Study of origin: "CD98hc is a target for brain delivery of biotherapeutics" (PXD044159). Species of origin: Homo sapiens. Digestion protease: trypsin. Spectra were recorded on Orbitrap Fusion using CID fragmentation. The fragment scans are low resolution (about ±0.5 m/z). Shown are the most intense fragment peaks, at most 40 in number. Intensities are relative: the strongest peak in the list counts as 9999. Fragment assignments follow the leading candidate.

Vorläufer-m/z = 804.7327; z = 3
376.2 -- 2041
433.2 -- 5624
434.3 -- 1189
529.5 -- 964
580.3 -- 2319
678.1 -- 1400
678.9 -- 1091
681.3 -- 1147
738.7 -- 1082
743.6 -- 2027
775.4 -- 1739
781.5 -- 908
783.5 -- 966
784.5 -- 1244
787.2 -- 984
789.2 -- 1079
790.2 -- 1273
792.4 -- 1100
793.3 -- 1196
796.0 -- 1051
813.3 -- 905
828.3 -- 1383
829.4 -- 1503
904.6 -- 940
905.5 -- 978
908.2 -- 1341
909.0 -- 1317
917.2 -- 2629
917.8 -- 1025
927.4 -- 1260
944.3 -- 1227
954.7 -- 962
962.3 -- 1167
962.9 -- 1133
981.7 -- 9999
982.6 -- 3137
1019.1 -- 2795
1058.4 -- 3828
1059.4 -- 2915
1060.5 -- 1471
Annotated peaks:
ion	m/z
y1	376.2
y2	433.2
y3	580.3
y4	681.3
y5	828.3
y11^2	678.1
b8	1058.4
b14^2	793.3
b16^2	917.2
b18^2	1019.1
y12^2 or b13^2	743.6
b7 or y6	927.4
b17-H2O^2 or b17-NH3^2	981.7
y2 13C	434.3
b8 13C	1059.4
Interpretation: (ac)-MREPEELMPDSGAVFTFGK(tmt)
ID confidence: confident
Modified residues: acetylation on the N-terminus and a TMT 6/10/11-plex tag on K19
Elemental formula: C104[13C]4H167N24[15N]O33S2
Monoisotopic mass: 2411.1704 Da
Share of listed intensity explained: 58%
Bonds covered: 6 of 18
Taxon: Homo sapiens
Measured neutral mass: 2411.176 Da
Order taken from the database: M1-M8, P9-V14